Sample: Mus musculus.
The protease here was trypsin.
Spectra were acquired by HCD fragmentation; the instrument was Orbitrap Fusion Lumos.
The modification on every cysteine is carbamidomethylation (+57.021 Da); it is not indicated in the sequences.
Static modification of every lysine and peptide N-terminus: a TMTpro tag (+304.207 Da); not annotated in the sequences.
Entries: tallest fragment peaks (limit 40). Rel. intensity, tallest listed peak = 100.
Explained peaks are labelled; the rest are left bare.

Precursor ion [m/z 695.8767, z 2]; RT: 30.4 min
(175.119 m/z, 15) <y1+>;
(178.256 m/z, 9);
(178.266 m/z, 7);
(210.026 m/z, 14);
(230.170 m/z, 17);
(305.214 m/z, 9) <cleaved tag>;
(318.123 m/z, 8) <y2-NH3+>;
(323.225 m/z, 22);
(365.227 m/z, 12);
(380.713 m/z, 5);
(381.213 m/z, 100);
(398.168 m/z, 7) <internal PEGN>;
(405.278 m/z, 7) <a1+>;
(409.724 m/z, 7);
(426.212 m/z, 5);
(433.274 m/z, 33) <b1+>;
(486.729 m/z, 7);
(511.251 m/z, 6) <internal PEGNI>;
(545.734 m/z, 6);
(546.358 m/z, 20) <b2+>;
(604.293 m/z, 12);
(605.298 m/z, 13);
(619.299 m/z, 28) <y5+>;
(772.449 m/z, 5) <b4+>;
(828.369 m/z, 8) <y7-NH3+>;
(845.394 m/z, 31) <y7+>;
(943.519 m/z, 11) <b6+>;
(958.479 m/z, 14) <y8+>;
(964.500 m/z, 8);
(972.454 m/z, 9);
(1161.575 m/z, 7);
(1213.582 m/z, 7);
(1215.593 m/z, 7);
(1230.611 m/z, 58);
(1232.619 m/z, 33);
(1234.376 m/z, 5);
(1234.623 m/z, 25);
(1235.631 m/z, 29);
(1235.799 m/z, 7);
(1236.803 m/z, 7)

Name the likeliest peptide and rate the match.
QLPEGNICR (very high)

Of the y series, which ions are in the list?
y1, y5, y7 and y8.